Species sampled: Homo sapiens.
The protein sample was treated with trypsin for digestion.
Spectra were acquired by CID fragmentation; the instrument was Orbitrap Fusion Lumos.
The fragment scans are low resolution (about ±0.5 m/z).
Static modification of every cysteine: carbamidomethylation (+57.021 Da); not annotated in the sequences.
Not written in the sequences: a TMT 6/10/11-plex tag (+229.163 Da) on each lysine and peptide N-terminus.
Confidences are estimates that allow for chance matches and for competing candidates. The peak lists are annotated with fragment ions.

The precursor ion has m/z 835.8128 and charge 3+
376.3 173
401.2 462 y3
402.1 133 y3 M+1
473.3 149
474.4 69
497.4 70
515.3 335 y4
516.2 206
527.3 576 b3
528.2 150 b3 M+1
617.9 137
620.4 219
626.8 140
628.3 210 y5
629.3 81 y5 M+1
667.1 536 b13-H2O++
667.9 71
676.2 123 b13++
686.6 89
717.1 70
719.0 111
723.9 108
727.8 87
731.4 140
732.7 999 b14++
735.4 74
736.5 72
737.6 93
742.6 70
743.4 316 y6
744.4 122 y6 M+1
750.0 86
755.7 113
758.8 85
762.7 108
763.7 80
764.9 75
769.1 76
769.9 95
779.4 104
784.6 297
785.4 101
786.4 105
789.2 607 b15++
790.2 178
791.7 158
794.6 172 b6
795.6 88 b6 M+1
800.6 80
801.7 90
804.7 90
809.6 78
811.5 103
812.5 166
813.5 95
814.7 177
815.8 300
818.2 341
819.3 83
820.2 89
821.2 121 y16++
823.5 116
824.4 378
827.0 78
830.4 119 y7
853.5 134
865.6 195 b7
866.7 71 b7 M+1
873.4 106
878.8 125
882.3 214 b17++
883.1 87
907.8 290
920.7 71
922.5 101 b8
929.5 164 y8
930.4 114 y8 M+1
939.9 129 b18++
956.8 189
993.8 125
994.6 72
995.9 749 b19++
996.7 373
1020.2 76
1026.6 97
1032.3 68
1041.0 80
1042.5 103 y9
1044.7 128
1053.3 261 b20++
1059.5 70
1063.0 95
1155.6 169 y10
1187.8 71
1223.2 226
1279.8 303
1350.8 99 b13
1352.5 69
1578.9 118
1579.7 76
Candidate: IAIPGLAGAGNSVLLVSN(+0.98)LNPER - 70% / IAIPGLAGAGNSVLLVSNLN(+0.98)PER - 25%
Source protein: Polypyrimidine tract-binding protein 1 (PTBP1, P26599)